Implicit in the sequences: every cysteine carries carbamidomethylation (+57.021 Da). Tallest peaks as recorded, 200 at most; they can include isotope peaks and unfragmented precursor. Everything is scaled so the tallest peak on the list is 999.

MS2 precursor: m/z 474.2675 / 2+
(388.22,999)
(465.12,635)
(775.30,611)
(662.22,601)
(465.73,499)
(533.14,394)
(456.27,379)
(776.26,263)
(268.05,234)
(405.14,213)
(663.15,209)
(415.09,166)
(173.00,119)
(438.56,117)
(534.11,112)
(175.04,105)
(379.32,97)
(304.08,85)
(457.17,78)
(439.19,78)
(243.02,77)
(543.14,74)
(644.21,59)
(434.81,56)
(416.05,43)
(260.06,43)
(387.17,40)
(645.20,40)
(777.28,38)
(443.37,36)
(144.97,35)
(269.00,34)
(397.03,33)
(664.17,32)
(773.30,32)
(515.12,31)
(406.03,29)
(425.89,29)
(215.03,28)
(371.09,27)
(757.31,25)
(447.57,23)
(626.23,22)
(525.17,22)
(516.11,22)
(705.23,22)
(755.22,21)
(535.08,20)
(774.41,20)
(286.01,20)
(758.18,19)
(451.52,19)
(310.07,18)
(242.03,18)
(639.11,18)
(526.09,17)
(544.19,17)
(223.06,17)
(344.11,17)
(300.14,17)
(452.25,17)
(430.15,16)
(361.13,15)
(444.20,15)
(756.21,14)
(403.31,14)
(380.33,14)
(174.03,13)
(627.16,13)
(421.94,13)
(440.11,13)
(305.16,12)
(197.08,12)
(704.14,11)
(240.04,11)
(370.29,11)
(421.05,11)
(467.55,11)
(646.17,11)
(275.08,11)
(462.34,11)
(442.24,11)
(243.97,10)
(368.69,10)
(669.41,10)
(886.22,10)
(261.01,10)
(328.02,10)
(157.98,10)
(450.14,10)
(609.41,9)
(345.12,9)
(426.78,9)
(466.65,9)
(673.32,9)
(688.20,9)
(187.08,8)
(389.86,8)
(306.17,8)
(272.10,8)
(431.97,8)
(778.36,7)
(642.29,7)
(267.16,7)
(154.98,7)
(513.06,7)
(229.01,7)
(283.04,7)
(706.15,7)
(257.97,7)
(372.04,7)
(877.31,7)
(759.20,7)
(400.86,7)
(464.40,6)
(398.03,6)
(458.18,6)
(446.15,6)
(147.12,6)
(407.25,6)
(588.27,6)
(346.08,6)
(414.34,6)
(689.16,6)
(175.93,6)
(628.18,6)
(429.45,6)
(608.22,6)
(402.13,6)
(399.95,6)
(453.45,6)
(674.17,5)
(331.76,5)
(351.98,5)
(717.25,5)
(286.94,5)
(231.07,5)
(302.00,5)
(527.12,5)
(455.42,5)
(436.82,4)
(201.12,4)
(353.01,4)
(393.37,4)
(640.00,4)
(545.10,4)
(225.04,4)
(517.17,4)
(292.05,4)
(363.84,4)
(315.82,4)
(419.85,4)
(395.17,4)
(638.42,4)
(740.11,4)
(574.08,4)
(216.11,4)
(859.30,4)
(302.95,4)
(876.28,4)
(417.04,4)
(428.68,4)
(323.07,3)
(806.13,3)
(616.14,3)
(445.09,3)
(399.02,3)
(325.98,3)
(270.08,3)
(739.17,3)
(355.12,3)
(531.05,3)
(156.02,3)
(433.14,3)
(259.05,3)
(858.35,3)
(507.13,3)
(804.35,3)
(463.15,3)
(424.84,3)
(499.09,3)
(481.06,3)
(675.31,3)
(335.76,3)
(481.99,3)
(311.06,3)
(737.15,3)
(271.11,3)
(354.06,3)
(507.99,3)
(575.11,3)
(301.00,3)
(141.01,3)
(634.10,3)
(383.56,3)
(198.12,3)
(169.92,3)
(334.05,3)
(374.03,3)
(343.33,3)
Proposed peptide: ATLRTTER
Confidence: high
Runners-up: ATLTRTER [very low]
Elemental formula: C38H70N14O14
Precursor mass error: +0.9 ppm
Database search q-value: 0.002
Neutral mass: 946.520 Da
Residues whose order the peaks leave open: R4-T5
Peak identities (best match):
- 175.04: y1
- 304.08: y2
- 405.14: y3
- 662.22: y5
- 775.30: y6
- 388.22: y6 2+
- 438.56: y7 2+
- 173.00: b2
- 543.14: b5
- 773.30: b7
- 757.31: y6-H2O
- 379.32: y6-H2O 2+
- 268.05: b3-H2O
- 525.17: b5-H2O
- 626.23: b6-H2O
- 755.22: b7-H2O
- 144.97: a2
- 465.12: p-H2O 2+
- 406.03: y3 isotope
- 544.19: b5 isotope
- 663.15: y5 isotope
- 774.41: b7 isotope
- 776.26: y6 isotope

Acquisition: Proteins were proteolysed with trypsin. Peptide fragmentation: CID. Fragment m/z values are accurate only to about 0.5.